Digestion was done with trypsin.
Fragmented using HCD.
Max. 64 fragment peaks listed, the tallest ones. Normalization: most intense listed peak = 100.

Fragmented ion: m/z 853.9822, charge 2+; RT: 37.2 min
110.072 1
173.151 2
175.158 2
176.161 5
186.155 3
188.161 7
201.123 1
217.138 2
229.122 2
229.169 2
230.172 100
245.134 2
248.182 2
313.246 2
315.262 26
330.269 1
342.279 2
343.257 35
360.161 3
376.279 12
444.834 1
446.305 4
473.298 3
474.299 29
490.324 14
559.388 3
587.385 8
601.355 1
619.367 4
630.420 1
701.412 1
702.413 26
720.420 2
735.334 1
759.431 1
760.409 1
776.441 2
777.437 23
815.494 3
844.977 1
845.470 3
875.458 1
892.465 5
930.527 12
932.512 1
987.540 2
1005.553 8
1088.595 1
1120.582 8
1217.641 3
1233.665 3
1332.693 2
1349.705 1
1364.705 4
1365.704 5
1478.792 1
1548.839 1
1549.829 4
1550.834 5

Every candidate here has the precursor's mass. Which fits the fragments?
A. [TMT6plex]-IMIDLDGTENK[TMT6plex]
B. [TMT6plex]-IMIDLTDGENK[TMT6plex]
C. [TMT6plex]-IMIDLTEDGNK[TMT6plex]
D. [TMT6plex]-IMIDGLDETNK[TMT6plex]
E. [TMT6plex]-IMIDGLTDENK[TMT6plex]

The peptide is [TMT6plex]-IMIDLDGTENK[TMT6plex] (A). Matched b and y ions: 19 for A, 15 for B, 13 for C, 14 for D and 14 for E.

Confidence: confident, 99%
Fragment matches:
mz,ion
201.123,internal-ID-CO
217.138,internal-MI-CO
229.122,internal-ID
230.172,tag ion
245.134,internal-MI
315.262,a1+
343.257,b1+
360.161,internal-MID
376.279,y1+
446.305,a2+
473.298,y2-NH3+
474.299,b2+
490.324,y2+
559.388,a3+
587.385,b3+
601.355,y3-H2O+
619.367,y3+
702.413,b4+
720.420,y4+
759.431,y5-H2O+
760.409,y5-NH3+
777.437,y5+
815.494,b5+
844.977,prec-H2O++
845.470,prec-NH3++
892.465,y6+
930.527,b6+
987.540,b7+
1005.553,y7+
1088.595,b8+
1120.582,y8+
1217.641,b9+
1233.665,y9+
1364.705,y10+
1365.704,y10+ iso1